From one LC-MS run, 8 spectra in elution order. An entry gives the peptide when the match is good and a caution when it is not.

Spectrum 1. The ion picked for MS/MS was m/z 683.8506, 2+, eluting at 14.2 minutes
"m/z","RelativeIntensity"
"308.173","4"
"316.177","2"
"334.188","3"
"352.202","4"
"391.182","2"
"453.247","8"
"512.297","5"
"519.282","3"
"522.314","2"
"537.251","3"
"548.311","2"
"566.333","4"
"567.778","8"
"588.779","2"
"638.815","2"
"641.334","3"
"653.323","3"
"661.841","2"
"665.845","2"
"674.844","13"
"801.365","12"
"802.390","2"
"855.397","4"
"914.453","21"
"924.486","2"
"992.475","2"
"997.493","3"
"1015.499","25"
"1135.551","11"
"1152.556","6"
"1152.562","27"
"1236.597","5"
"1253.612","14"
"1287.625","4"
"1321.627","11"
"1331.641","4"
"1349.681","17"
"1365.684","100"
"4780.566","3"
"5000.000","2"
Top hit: LTHTLC(cam)EHLSR [99%]
Peak labels: [(334.19, "b3-H2O"), (352.20, "b3"), (453.25, "b4"), (512.30, "y4"), (548.31, "b5-H2O"), (566.33, "b5"), (567.78, "y9-H2O^2+"), (641.33, "y5"), (674.84, "parent-H2O^2+"), (801.37, "y6"), (855.40, "b7"), (914.45, "y7"), (992.48, "b8"), (997.49, "y8-H2O"), (1015.50, "y8"), (1135.55, "y9-NH3"), (1152.56, "y9"), (1236.60, "y10-NH3"), (1253.61, "y10")]

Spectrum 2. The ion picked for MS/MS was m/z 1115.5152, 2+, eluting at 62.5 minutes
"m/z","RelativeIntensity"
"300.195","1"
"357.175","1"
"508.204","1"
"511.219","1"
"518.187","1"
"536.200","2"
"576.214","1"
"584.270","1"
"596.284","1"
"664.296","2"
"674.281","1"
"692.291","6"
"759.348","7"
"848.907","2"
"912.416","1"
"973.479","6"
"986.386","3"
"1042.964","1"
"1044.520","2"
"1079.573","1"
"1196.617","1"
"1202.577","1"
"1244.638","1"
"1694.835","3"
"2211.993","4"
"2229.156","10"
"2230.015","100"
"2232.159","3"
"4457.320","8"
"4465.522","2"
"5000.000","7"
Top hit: GGEYEGVYMSLATIHESQMK [90%]
Peak labels: [(508.20, "a5"), (518.19, "b5-H2O"), (536.20, "b5"), (664.30, "a7"), (674.28, "b7-H2O"), (692.29, "b7"), (759.35, "y6"), (973.48, "y8"), (986.39, "b9"), (1044.52, "y9"), (1244.64, "y11"), (1694.84, "y15"), (2230.02, "parent")]

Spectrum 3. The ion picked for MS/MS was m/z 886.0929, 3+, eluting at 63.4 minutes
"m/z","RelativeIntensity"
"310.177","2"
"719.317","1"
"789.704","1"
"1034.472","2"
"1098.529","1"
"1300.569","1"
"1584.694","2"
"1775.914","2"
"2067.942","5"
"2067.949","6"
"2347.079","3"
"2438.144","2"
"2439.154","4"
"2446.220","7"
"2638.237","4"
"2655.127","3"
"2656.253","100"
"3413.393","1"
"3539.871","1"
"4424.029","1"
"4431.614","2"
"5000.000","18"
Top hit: FAAGNKPC(cam)LIFHGELFDNEADYK [90%]
Peak labels: [(310.18, "y2"), (719.32, "y12^2+"), (789.70, "y20^3+"), (1034.47, "y17^2+"), (1098.53, "y18^2+"), (1300.57, "y11"), (1584.69, "y13"), (2067.95, "y17"), (2347.08, "b21"), (2438.14, "y21"), (2439.15, "y21 isotope"), (2656.25, "parent")]

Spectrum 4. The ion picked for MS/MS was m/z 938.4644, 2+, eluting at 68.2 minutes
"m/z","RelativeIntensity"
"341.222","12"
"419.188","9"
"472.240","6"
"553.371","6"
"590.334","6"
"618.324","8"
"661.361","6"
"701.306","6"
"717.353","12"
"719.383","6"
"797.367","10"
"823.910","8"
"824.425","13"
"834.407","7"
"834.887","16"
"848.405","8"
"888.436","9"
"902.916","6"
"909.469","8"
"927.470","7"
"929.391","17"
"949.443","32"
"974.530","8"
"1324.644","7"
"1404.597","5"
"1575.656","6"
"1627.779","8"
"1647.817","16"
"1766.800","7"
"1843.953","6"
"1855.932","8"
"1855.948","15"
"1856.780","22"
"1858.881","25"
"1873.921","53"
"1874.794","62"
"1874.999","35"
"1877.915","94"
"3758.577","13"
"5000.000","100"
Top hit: TQLENDLLTMQAVEDR [90%]
Peak labels: [(419.19, "y3"), (472.24, "b4"), (701.31, "b6"), (717.35, "y6"), (797.37, "b7-NH3"), (823.91, "y14^2+"), (848.41, "y7"), (909.47, "b8-H2O"), (927.47, "b8"), (949.44, "y8")]
Another precursor seems to contribute: LLNLVSAEGGVYGGASTIR, charge 2, m/z 939.01; its peaks: b5 553.37, y7 661.36, y8 824.43, y14 1324.64

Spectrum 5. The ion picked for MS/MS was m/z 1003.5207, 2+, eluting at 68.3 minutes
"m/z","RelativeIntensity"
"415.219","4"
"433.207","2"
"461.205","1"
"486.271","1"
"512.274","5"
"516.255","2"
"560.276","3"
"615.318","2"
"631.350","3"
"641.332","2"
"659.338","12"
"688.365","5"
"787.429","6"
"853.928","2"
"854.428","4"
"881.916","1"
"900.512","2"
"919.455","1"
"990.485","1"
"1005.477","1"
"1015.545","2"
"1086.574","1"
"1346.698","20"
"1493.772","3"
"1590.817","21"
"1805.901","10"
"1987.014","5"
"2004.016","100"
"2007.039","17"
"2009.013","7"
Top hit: VVADPFQYADIVTTTTHK [90%]
Peak labels: [(486.27, "y4"), (688.37, "y6"), (787.43, "y7"), (900.51, "y8"), (1015.55, "y9"), (1086.57, "y10")]

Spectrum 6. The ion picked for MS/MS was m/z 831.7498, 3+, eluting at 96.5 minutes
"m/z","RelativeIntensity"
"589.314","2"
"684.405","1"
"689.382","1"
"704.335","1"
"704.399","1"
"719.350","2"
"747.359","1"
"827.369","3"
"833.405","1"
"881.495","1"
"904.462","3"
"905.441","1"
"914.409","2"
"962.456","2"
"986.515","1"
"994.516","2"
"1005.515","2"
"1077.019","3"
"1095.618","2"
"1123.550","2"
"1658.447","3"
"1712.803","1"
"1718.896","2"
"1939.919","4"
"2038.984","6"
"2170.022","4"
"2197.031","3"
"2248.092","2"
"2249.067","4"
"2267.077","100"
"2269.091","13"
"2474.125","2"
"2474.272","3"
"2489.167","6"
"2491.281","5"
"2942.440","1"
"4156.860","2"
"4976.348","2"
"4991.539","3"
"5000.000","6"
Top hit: LIPMVLDFMHQYTTDVLEEAK [90%]
Peak labels: [(589.31, "y5"), (904.46, "y8"), (1005.52, "y9"), (1939.92, "y16"), (2038.98, "y17"), (2170.02, "y18"), (2249.07, "y19-H2O"), (2267.08, "y19")]

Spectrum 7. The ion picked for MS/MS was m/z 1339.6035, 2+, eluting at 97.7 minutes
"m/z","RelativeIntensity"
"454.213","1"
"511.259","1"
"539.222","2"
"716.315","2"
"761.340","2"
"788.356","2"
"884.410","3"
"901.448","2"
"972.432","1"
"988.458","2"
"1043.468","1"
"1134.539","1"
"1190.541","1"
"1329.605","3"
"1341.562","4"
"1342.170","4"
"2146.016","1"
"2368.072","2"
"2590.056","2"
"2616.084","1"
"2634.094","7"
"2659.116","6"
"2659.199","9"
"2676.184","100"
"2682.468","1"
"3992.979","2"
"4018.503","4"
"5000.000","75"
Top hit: FYSIYNLGDDC(cam)PVFTGLFDFC(cam)K [90%]
Peak labels: [(454.21, "y3"), (511.26, "b4"), (716.32, "y5"), (788.36, "b6"), (884.41, "b7-NH3"), (901.45, "b7"), (1134.54, "y9"), (2368.07, "y20")]

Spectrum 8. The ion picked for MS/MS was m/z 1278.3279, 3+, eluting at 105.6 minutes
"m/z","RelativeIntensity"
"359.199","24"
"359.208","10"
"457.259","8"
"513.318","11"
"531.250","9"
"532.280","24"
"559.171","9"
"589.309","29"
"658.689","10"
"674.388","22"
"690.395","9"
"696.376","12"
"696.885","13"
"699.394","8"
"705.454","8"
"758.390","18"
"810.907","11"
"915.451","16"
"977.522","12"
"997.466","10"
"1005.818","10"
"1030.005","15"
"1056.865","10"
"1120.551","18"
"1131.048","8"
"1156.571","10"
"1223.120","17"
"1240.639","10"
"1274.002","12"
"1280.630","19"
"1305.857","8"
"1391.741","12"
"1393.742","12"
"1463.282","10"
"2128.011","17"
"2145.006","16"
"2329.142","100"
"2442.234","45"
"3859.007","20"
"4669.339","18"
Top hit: TILELGGNNC(cam)IVIMDDADLSLAIPAVFFAAVGTAGQR [60%]
Peak labels: [(457.26, "b4"), (532.28, "y5"), (589.31, "y6"), (696.38, "y14^2+"), (977.52, "y10"), (1391.74, "y14"), (2128.01, "b20-NH3"), (2145.01, "b20"), (2329.14, "b22"), (2442.23, "b23")]

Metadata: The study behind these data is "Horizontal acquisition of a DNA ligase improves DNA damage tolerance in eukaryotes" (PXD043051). Sample: Adineta vaga. Sample details: material: whole animal soluble protein extract. Cleavage enzyme: trypsin. Recorded on timsTOF Pro.